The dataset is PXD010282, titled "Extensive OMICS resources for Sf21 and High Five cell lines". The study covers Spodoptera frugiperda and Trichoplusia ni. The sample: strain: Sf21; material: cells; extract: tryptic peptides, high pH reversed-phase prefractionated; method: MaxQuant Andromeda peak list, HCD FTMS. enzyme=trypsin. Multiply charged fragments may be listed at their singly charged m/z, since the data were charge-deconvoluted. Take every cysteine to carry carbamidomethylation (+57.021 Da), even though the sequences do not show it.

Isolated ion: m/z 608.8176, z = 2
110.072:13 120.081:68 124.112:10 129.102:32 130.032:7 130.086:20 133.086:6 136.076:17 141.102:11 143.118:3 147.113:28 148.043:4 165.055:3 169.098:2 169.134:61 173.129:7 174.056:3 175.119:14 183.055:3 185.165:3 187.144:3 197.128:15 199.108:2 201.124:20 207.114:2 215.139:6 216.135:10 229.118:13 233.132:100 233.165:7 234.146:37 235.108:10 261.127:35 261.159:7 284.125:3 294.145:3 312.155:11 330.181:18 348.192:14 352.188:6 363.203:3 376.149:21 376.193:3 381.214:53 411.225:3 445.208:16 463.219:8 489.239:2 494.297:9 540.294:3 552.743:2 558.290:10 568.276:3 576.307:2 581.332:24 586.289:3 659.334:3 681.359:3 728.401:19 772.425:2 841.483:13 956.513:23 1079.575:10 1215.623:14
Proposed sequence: M[Oxidation]LDLFSIFSK 0.99
Modified residues: oxidation on M1 | Molecular formula: C57H89N11O16S | Monoisotopic mass: 1215.6209 Da | Mass error: -0.2 ppm | Matched intensity: 69% | Backbone bonds with an ion: 8 of 9 | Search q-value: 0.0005 | Neutral mass: 1215.621 Da
Explained peaks: a2 at 233.132, Imm-F at 120.081, y3 at 381.214, y2 at 234.146, b2 at 261.127, y1-H2O at 129.102, y1 at 147.113, y5 at 581.332, y8 at 956.513, y1-NH3 at 130.086, int(SI) at 201.124, y6 at 728.401, int(LFS-H2O) at 330.181, b2-CH4SO at 197.128, int(LFS) at 348.192, y7 at 841.483, int(LD) at 229.118, b3-CH4SO at 312.155, int(FS) at 235.108, y2-H2O at 216.135, y4 at 494.297, int(DLFS) at 463.219, int(SI-CO) at 173.129, int(LF) at 261.159, int(LF-CO) at 233.165, y3-H2O at 363.203, b4 at 489.239, b7-CH4SO at 772.425, int(FS-CO) at 207.114